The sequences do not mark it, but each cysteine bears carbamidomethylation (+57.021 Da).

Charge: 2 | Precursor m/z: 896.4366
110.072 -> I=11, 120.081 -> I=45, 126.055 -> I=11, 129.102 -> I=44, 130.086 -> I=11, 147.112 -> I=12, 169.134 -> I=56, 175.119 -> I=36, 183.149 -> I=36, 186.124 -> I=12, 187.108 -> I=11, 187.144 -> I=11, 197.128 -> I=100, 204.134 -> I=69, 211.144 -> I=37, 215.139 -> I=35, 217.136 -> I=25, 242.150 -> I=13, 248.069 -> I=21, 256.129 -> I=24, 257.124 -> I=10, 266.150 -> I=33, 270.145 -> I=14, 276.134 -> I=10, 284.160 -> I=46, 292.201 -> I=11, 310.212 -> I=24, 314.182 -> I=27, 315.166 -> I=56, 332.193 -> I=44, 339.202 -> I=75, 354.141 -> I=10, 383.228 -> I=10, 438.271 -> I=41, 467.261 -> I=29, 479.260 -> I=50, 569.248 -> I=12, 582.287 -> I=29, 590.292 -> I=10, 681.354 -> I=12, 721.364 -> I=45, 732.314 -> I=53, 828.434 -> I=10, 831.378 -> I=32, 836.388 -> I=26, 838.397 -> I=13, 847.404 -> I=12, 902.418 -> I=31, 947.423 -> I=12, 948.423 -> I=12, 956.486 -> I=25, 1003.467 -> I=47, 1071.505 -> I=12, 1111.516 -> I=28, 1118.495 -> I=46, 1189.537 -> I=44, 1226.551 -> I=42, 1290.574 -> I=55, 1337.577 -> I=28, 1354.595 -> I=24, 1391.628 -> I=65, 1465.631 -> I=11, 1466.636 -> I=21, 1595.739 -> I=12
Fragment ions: 147.11 -> y1 +K, 204.13 -> y2 +G, 332.19 -> y3 +Q, 479.26 -> y4 +F, 721.36 -> y6 +NQ, 836.39 -> y7 +D, 1111.52 -> y9 +FQ, 1226.55 -> y10 +N(+0.98), 1354.60 -> y11 +Q, 1595.74 -> y13 +LQ, 197.13 -> b2 +VP, 310.21 -> b3 +L, 438.27 -> b4 +Q, 681.35 -> b6 +QN(+0.98), 828.43 -> b7 +F, 956.49 -> b8 +Q, 1071.51 -> b9 +D, 129.10 -> y1-H2O, 130.09 -> y1-NH3, 186.12 -> y2-H2O, 187.11 -> y2-NH3, 314.18 -> y3-H2O, 315.17 -> y3-NH3, 590.29 -> y5-NH3, 947.42 -> y8-NH3, 1337.58 -> y11-NH3, 1465.63 -> y12-NH3, 838.40 -> y14-NH3++, 292.20 -> b3-H2O, 169.13 -> a2, 183.15 -> PL-CO internal, 211.14 -> PL internal, 242.15 -> LQ internal, 257.12 -> QQ internal, 276.13 -> FQ internal, 339.20 -> PLQ internal, 467.26 -> PLQQ internal, 582.29 -> PLQQN(+0.98) internal, 120.08 -> immonium F, 948.42 -> y8-NH3 iso1
Proposed sequence: VPLQQN(+0.98)FQDNQFQGK
Match probability: 98%
Modifications: deamidation on N6
Chemical formula: C79H118N22O26
Precursor error: -0.1 ppm
Intensity explained: 63%
Backbone bonds with an ion: 12 of 14
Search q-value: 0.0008

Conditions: The analysed material came from Homo sapiens. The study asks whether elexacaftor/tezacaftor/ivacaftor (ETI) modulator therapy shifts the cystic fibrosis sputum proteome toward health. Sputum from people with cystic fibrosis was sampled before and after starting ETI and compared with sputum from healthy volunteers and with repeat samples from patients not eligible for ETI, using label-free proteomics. Sample details: material: sputum. Proteolytic enzyme: trypsin. The mass spectrometer used for acquisition was Q Exactive HF.